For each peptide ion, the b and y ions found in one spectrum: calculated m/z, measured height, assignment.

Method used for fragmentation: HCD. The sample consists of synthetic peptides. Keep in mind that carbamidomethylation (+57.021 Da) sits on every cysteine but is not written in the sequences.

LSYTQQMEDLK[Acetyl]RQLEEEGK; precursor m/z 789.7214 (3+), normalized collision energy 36
```text
147.113, 26 <y_1>
201.123, 41 <b_2>
204.134, 100 <y_2>
333.177, 39 <y_3>
462.219, 34 <y_4>
465.234, 5 <b_4>
591.262, 29 <y_5>
636.351, 19 <y_10++>
693.865, 14 <y_11++>
704.346, 15 <y_6>
758.386, 24 <y_12++>
823.906, 43 <y_13++>
832.405, 4 <y_7>
887.936, 30 <y_14++>
951.965, 12 <y_15++>
988.506, 15 <y_8>
1002.489, 27 <y_16++>
1084.020, 4 <y_17++>
1127.536, 7 <y_18++>
1158.611, 17 <y_9>
1271.695, 26 <y_10>
1386.722, 14 <y_11>
1515.765, 17 <y_12>
1646.805, 13 <y_13>
```

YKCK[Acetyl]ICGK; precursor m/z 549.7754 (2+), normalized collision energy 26
```text
147.113, 4 <y_1>
204.134, 10 <y_2>
292.166, 29 <b_2>
364.165, 19 <y_3>
404.196, 3 <y_6++>
452.196, 8 <b_3>
468.244, 39 <y_7++>
477.249, 10 <y_4>
622.302, 5 <b_4>
647.354, 15 <y_5>
735.386, 8 <b_5>
807.385, 100 <y_6>
895.416, 6 <b_6>
935.480, 3 <y_7>
952.438, 4 <b_7>
```

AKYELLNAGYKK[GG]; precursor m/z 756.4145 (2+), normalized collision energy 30
```text
200.139, 77 <b_2>
261.156, 73 <y_1>
363.203, 35 <b_3>
389.251, 80 <y_2>
492.245, 32 <b_4>
552.314, 25 <y_3>
562.293, 17 <b_10++>
605.329, 31 <b_5>
609.336, 66 <y_4>
656.848, 6 <y_10++>
680.373, 56 <y_5>
718.413, 28 <b_6>
720.896, 20 <y_11++>
794.416, 100 <y_6>
832.456, 11 <b_7>
903.493, 11 <b_8>
907.500, 94 <y_7>
960.515, 6 <b_9>
1020.584, 61 <y_8>
1123.578, 9 <b_10>
1149.626, 48 <y_9>
1251.673, 11 <b_11>
1312.690, 67 <y_10>
```

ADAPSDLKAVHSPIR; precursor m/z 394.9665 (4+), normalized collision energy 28
```text
175.119, 8 <y_1>
187.071, 32 <b_2>
193.132, 3 <y_3++>
236.648, 2 <y_4++>
258.108, 3 <b_3>
288.203, 2 <y_2>
305.177, 13 <y_5++>
340.882, 4 <y_9+++>
354.711, 2 <y_6++>
385.256, 22 <y_3>
390.230, 6 <y_7++>
408.235, 2 <y_11+++>
440.586, 100 <y_12+++>
454.277, 15 <y_8++>
464.265, 8 <y_13+++>
468.249, 6 <b_14+++>
472.288, 33 <y_4>
510.819, 20 <y_9++>
568.333, 14 <y_10++>
609.347, 22 <y_5>
611.849, 59 <y_11++>
660.375, 30 <y_12++>
708.415, 11 <y_6>
779.452, 21 <y_7>
907.547, 5 <y_8>
```

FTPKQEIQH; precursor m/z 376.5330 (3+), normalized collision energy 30
```text
156.077, 100 <y_1>
249.123, 23 <b_2>
284.135, 12 <y_2>
391.711, 26 <y_6++>
397.219, 13 <y_3>
440.238, 82 <y_7++>
486.761, 4 <b_8++>
490.762, 15 <y_8++>
526.262, 14 <y_4>
654.321, 28 <y_5>
782.416, 24 <y_6>
```

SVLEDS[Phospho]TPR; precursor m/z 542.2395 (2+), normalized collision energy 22
```text
175.119, 1 <y_1>
187.108, 50 <b_2>
272.172, 7 <y_2>
300.192, 20 <b_3>
373.219, 3 <y_3>
392.647, 1 <y_6++>
429.234, 4 <b_4>
449.189, 100 <y_7++>
498.724, 3 <y_8++>
540.218, 6 <y_4>
544.261, 2 <b_5>
655.245, 21 <y_5>
784.287, 30 <y_6>
897.371, 89 <y_7>
```

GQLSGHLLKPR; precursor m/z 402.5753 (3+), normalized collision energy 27
```text
175.119, 2 <y_1>
186.087, 34 <b_2>
272.172, 10 <y_2>
299.171, 2 <b_3>
313.721, 2 <y_5++>
382.250, 17 <y_6++>
400.267, 12 <y_3>
410.761, 18 <y_7++>
454.277, 72 <y_8++>
510.819, 100 <y_9++>
513.351, 25 <y_4>
626.435, 20 <y_5>
763.494, 2 <y_6>
820.515, 3 <y_7>
907.547, 1 <y_8>
```

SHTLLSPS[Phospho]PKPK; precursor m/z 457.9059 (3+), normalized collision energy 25
```text
147.113, 21 <y_1>
225.098, 57 <b_2>
235.160, 20 <y_4++>
244.166, 36 <y_2>
320.177, 11 <b_6++>
326.146, 16 <b_3>
367.186, 100 <y_6++>
410.702, 12 <y_7++>
439.230, 31 <b_4>
467.244, 7 <y_8++>
469.313, 16 <y_4>
552.314, 38 <b_5>
574.310, 11 <y_10++>
639.346, 39 <b_6>
733.364, 27 <y_6>
820.396, 11 <y_7>
933.481, 9 <y_8>
```

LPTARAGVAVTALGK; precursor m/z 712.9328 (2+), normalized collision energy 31
```text
147.113, 28 <y_1>
204.134, 100 <y_2>
211.144, 6 <b_2>
312.192, 2 <b_3>
317.218, 47 <y_3>
383.732, 2 <b_8++>
388.255, 26 <y_4>
419.251, 11 <b_9++>
468.785, 14 <b_10++>
489.303, 30 <y_5>
519.309, 29 <b_11++>
539.330, 6 <b_5>
554.827, 20 <b_12++>
588.372, 5 <y_6>
607.864, 3 <y_13++>
610.367, 2 <b_6>
611.369, 4 <b_13++>
639.880, 2 <b_14++>
656.391, 31 <y_14++>
659.409, 3 <y_7>
766.457, 10 <b_8>
815.499, 2 <y_9>
837.494, 17 <b_9>
886.536, 4 <y_10>
936.562, 27 <b_10>
1037.610, 17 <b_11>
1108.647, 54 <b_12>
1214.722, 6 <y_13>
1221.731, 46 <b_13>
1278.753, 24 <b_14>
```

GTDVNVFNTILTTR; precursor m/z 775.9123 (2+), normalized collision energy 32
```text
159.076, 2 <b_2>
175.119, 5 <y_1>
274.103, 26 <b_3>
276.167, 5 <y_2>
373.172, 8 <b_4>
377.214, 13 <y_3>
487.215, 7 <b_5>
490.298, 16 <y_4>
586.283, 7 <b_6>
603.382, 9 <y_5>
704.430, 12 <y_6>
818.473, 32 <y_7>
965.541, 100 <y_8>
1064.610, 28 <y_9>
1178.653, 51 <y_10>
1277.721, 4 <y_11>
1392.748, 2 <y_12>
```

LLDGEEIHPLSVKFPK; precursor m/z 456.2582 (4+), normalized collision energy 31
```text
147.113, 36 <y_1>
227.175, 31 <b_2>
244.166, 84 <y_2>
342.202, 2 <b_3>
353.218, 4 <y_6++>
391.234, 23 <y_3>
458.287, 46 <y_8++>
494.277, 6 <y_13+++>
526.816, 53 <y_9++>
526.956, 11 <b_14+++>
532.619, 9 <y_14+++>
570.314, 5 <y_15+++>
583.358, 16 <y_10++>
618.397, 5 <y_5>
647.880, 55 <y_11++>
705.429, 27 <y_6>
712.401, 32 <y_12++>
740.912, 63 <y_13++>
789.930, 8 <b_14++>
798.425, 67 <y_14++>
818.513, 10 <y_7>
915.566, 100 <y_8>
1052.625, 11 <y_9>
```

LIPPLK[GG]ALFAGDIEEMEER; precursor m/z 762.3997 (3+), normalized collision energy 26
```text
175.119, 4 <y_1>
227.175, 16 <b_2>
304.162, 3 <y_2>
411.669, 2 <y_6++>
433.204, 6 <y_3>
468.211, 5 <y_7++>
525.724, 2 <y_8++>
564.245, 9 <y_4>
589.753, 6 <y_10++>
663.288, 4 <y_11++>
693.287, 23 <y_5>
822.330, 49 <y_6>
935.414, 10 <y_7>
981.485, 9 <y_16++>
1030.012, 100 <y_17++>
1050.441, 7 <y_8>
1107.462, 17 <y_9>
1178.499, 7 <y_10>
1325.568, 2 <y_11>
```

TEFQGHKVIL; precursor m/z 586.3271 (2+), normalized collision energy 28
```text
132.102, 13 <y_1>
231.098, 100 <b_2>
245.186, 43 <y_2>
378.166, 12 <b_3>
397.748, 3 <y_7++>
414.704, 11 <b_7++>
464.238, 80 <b_8++>
471.282, 48 <y_8++>
472.349, 11 <y_4>
506.225, 4 <b_4>
520.780, 87 <b_9++>
535.803, 11 <y_9++>
609.408, 8 <y_5>
666.430, 29 <y_6>
700.305, 10 <b_6>
794.488, 14 <y_7>
828.400, 33 <b_7>
927.468, 61 <b_8>
941.557, 44 <y_8>
1040.552, 11 <b_9>
```